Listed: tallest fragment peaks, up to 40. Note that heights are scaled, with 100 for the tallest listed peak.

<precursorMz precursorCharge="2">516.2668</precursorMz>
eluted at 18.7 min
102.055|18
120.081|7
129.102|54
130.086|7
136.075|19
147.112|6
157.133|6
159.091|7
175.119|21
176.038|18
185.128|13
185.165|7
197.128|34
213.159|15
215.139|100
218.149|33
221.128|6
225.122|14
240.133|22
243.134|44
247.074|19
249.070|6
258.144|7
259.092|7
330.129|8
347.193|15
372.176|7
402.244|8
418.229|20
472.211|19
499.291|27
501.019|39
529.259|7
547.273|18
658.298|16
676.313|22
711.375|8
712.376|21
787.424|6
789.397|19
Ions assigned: 218.15 (y(2) +KA), 347.19 (y(3) +E), 418.23 (y(4) +A), 547.27 (y(5) +E), 676.31 (y(6) +E), 789.40 (y(7) +L), 243.13 (b(2) +EL), 529.26 (y(5)-H2O), 658.30 (y(6)-H2O), 225.12 (b(2)-H2O), 102.06 (a(1)), 215.14 (a(2)), 240.13 (internal-EK-H2O), 258.14 (internal-EK), 259.09 (internal-EE), 330.13 (internal-EEA), 372.18 (internal-LEE)
Call: ELLEEAEKA 0.50; EILEEAEKA 0.50
These differ only by I and L, which have the same mass.

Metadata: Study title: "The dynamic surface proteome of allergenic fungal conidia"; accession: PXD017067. The proteins underwent trypsin digestion. The data come from Q Exactive.